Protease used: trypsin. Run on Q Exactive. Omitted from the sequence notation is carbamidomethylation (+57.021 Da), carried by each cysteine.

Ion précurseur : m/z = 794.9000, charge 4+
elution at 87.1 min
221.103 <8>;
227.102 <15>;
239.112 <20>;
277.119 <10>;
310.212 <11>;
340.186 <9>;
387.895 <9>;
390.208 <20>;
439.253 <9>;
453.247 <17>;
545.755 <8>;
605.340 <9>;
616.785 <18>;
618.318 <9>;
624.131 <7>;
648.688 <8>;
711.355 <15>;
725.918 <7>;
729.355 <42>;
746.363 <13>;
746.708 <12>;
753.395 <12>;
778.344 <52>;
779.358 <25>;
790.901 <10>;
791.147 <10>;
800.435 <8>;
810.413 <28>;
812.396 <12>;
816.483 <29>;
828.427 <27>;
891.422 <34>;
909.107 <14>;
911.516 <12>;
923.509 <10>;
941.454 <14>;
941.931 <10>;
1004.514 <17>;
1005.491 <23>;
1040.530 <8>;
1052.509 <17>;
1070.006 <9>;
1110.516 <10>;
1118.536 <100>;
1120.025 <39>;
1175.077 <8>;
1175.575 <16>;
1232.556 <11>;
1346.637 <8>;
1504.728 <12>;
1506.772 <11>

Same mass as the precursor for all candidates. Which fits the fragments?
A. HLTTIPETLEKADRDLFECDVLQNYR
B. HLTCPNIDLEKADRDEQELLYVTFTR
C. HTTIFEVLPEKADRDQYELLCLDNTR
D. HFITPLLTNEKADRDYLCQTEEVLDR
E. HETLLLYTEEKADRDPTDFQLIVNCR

HTTIFEVLPEKADRDQYELLCLDNTR, candidate C. Ion matches (b and y): 2 for A, 0 for B, 14 for C, 1 for D and 0 for E.

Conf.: 0.99
Interpreted peaks:
y3 390.208
y5 618.318
y6 778.344
y7 891.422
y8 1004.514
y15(2+) 941.454
y16(2+) 1005.491
y17(2+) 1070.006
y18(2+) 1118.536
y19(2+) 1175.077
b2 239.112
b4 453.247
b6 729.355
b7 828.427
b2-H2O 221.103
b6-H2O 711.355
b7-H2O 810.413
b8-H2O 923.509
internal PE 227.102
internal FE 277.119
internal VLP 310.212
internal LPE 340.186
internal EVLP 439.253
y19(2+)+i 1175.575